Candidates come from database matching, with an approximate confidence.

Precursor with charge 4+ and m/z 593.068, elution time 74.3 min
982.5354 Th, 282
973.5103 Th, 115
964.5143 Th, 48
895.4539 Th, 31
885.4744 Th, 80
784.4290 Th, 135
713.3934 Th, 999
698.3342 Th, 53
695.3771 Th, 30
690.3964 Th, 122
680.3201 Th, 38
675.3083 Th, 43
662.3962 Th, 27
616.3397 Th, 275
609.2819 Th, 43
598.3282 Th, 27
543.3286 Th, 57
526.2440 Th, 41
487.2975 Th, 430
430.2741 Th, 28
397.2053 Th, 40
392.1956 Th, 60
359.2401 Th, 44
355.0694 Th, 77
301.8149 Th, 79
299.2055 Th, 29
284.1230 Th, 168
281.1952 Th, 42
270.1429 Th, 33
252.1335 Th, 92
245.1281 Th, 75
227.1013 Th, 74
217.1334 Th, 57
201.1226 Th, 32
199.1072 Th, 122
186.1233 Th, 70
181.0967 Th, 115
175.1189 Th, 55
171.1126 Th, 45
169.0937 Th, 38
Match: GKLPFFPADLETAPTAPEGAALR
P(correct): 99%
Modified residues: none
Molecular formula: C109H169N27O32
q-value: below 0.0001
Source protein: Benzoylformate decarboxylase (SMACR_03129, A0A8S8ZZ54)
Species: Sordaria macrospora
Precursor neutral mass: 2368.243 Da
Order not fixed by the main ion series: G1-K2, P4-F5, P7-D9, L10-A13, A21-L22
Fragment annotation: internal PT-CO (171.1126); y1 (175.1189); internal PT-H2O (181.0967); b2 (186.1233); internal PT (199.1072); internal PF-CO (217.1334); internal PE (227.1013); internal PF (245.1281); internal TAP-H2O (252.1335); internal TAP (270.1429); b3-H2O (281.1952); internal PAD (284.1230); b3 (299.2055); y3 (359.2401); internal PFF (392.1956); internal PADL (397.2053); y4 (430.2741); y5 (487.2975); b5 (543.3286); y6-H2O (598.3282); y6 (616.3397); a6 (662.3962); internal PFFPAD (675.3083); b6 (690.3964); y7-H2O (695.3771); y7 (713.3934); y8 (784.4290); y9 (885.4744); y10-H2O (964.5143); b9 (973.5103); y10 (982.5354)

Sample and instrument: The sample under study is from Sordaria macrospora. Sample details: strain: R19027 (wild type); genotype: wild type; genome: PRJNA391581; material: mycelium; time: 7 days; medium: BMM liquid medium; method: trypsin digestion, pH 8. Proteolysis: trypsin.